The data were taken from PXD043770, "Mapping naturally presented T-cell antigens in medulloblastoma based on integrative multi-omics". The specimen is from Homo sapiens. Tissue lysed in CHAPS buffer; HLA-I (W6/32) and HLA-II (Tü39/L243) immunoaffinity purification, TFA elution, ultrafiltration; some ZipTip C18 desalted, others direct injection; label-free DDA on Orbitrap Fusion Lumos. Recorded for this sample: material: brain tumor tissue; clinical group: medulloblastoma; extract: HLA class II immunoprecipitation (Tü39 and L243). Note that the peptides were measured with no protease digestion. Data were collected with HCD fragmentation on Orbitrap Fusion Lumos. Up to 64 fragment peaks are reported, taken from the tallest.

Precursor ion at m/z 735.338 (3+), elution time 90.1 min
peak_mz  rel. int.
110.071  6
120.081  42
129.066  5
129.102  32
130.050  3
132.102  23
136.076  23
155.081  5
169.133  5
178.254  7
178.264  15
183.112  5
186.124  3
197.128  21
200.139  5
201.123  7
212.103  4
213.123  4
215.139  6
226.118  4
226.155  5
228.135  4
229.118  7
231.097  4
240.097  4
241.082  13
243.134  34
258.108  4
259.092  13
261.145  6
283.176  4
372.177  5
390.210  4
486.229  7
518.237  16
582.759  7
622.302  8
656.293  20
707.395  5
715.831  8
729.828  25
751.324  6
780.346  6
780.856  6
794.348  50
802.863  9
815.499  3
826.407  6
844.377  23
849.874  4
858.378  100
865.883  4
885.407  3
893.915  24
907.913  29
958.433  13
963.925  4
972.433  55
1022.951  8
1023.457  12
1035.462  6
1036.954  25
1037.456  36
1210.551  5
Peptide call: VDRDRFMDEFFEQVEEI
ID confidence: 99%
Molecular formula: C97H142N24O33S
Calculated monoisotopic mass: 2202.9892 Da
Intensity explained: 64%
Bond coverage: 10 of 16
Protein's organism: Homo sapiens
Matched peaks: 120.081 Imm-F, 132.102 y1, 200.139 int(QV-CO), 201.123 int(VE-CO), 228.135 int(QV), 229.118 int(VE), 231.097 int(EE-CO), 240.097 int(EQ-H2O), 241.082 int(EE-H2O), 243.134 y2-H2O, 258.108 int(EQ), 259.092 int(EE), 261.145 y2, 372.177 y3-H2O, 486.229 b4, 518.237 b8^2, 582.759 b9^2, 656.293 b10^2, 729.828 b11^2, 794.348 b12^2, 858.378 b13^2, 907.913 b14^2, 963.925 b15-NH3^2, 972.433 b15^2, 1035.462 b8, 1036.954 b16^2, 1037.456 b16^2 M+1